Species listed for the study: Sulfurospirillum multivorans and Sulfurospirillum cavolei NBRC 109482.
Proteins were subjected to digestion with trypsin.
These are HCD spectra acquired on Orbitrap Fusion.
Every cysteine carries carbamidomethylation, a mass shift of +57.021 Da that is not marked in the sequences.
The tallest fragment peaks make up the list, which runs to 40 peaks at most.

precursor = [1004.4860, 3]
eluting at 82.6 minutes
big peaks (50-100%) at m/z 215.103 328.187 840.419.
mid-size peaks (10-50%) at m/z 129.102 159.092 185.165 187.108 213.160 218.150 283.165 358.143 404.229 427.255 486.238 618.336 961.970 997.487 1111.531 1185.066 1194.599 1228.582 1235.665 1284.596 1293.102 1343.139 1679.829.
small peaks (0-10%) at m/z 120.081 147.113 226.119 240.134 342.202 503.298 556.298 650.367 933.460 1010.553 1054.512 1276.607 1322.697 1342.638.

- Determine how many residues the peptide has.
  Length: 26 residues.

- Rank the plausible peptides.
  DVLVESFNNAGWPMEKPQSTMFVWAK (99%)

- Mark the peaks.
  147.113	y1
218.150	y2
404.229	y3
503.298	y4
650.367	y5
1194.599	y10
1322.697	y11
1679.829	y14
840.419	y14(2+)
933.460	y15(2+)
961.970	y16(2+)
997.487	y17(2+)
1054.512	y18(2+)
1111.531	y19(2+)
1185.066	y20(2+)
1228.582	y21(2+)
1293.102	y22(2+)
1342.638	y23(2+)
215.103	b2
328.187	b3
427.255	b4
556.298	b5
129.102	y1-H2O
1284.596	y22-NH3(2+)
187.108	a2
185.165	internal VL-CO
213.160	internal VL
226.119	internal PQ
342.202	internal LVE
358.143	internal PME
486.238	internal PMEK
120.081	imm(F)
159.092	imm(W)
1343.139	y23(2+) iso1

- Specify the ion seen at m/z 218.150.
  Identity of m/z 218.150: y2 - the last 2 residues (AK), charge 1+.

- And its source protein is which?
  Aspartate aminotransferase (SMUL_0229, A0AA86AIW2, Sulfurospirillum multivorans), residues 312 to 337.